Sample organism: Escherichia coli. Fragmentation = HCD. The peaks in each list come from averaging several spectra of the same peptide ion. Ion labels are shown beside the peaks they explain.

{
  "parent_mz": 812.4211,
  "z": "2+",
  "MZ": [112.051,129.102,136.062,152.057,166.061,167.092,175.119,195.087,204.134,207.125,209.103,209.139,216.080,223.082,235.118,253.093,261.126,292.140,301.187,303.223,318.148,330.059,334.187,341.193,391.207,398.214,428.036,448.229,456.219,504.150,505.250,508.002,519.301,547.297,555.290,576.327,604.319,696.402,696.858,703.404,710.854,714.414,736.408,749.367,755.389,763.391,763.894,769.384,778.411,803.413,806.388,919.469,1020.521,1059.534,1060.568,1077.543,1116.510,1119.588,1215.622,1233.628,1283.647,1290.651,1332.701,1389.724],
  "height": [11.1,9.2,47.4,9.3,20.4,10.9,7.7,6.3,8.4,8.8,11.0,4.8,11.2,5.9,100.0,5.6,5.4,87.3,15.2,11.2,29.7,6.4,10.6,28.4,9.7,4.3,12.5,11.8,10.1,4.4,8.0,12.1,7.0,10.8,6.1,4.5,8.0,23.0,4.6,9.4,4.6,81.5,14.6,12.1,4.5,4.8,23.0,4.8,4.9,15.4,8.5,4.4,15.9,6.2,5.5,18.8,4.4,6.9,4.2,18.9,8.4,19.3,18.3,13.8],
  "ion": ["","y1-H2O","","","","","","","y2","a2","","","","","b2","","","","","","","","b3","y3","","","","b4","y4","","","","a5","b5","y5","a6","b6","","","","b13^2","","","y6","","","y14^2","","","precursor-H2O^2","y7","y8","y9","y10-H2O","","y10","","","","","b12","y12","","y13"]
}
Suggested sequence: PHVNVGTIGH(cam)VDHGK
Confidence: high, 98%
Alternatives: nothing close
PTMs: carbamidomethylation on H10
Bond coverage: 13 of 14